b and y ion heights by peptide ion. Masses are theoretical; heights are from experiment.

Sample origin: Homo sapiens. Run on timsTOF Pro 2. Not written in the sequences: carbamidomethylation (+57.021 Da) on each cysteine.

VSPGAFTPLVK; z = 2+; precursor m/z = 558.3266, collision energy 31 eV
456.32 [661] <y4>;
557.37 [73] <y5>;
559.29 [220] <b6>;
704.43 [521] <y6>;
775.47 [242] <y7>;
832.49 [999] <y8>;
929.55 [735] <y9>

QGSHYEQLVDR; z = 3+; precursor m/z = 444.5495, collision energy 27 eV
273.12 [255] <b3>;
290.15 [265] <y2>;
389.21 [671] <y3>;
410.18 [359] <b4>;
502.30 [588] <y4>;
530.26 [421] <y8++>;
630.36 [999] <y5>;
702.28 [302] <b6>;
759.40 [140] <y6>;
922.46 [323] <y7>

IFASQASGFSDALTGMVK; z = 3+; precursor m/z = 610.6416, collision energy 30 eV
377.22 [470] <y3>;
434.24 [602] <y4>;
535.29 [975] <y5>;
547.29 [614] <b5>;
606.80 [301] <y12++>;
618.32 [313] <b6>;
648.37 [999] <y6>;
705.36 [277] <b7>;
719.41 [770] <y7>;
762.38 [518] <b8>;
834.44 [722] <y8>;
858.92 [289] <y17++>;
909.45 [421] <b9>;
921.47 [530] <y9>;
1111.51 [927] <b11>;
1125.56 [325] <y11>;
1182.54 [638] <b12>;
1212.59 [349] <y12>

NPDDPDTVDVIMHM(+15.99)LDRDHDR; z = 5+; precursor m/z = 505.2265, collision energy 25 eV
427.20 [617] <y3>;
442.16 [235] <b4>;
537.24 [774] <y8++>;
539.21 [548] <b5>;
542.23 [715] <y4>;
605.77 [735] <y9++>;
654.24 [999] <b6>;
671.29 [607] <y10++>;
698.33 [529] <y5>;
725.32 [940] <b13++>;
727.84 [989] <y11++>;
755.28 [666] <b7>;
834.88 [411] <y13++>;
992.45 [490] <y16++>;
1073.48 [98] <y8>